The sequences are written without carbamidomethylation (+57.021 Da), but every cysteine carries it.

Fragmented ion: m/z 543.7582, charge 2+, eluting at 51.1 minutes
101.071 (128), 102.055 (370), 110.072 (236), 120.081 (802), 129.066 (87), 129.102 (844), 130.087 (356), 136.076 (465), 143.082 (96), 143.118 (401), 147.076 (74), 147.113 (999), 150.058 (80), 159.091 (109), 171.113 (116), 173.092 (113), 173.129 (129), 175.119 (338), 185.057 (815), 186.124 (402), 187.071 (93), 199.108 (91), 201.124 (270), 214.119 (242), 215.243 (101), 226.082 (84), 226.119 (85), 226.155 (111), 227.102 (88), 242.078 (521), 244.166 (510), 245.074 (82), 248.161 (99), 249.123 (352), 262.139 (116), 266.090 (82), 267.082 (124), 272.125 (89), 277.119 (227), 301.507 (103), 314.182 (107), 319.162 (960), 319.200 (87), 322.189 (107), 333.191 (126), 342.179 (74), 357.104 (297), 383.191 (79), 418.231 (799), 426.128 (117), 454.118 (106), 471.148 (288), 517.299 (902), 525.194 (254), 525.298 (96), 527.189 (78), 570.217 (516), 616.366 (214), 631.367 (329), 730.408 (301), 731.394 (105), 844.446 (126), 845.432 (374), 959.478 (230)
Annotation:
147.113	y1
262.139	y2
319.162	y3
418.231	y4
517.299	y5
616.366	y6
730.408	y7
845.432	y8
185.057	b2
242.078	b3
357.104	b4
471.148	b5
570.217	b6
129.102	y1-H2O
130.087	y1-NH3
454.118	b5-NH3
186.124	int(NV-CO)
214.119	int(NV)
272.125	int(VGD)
Sequence: SN(-17.03)GDNVVVGDK, probability 75%

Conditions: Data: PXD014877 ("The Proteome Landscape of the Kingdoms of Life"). Automated in-StageTip (PreOmics iST) lysis, reduction and alkylation at 95 °C, trypsin/LysC digestion; eukaryotic peptides fractionated into 8 high-pH reversed-phase fractions; nanoLC on uPAC micropillar columns, label-free DDA on Q Exactive HF-X. Experimental condition: organism: Gallus gallus; fraction: high-pH fraction 7. The digestion used trypsin. Which fragmentation method? HCD.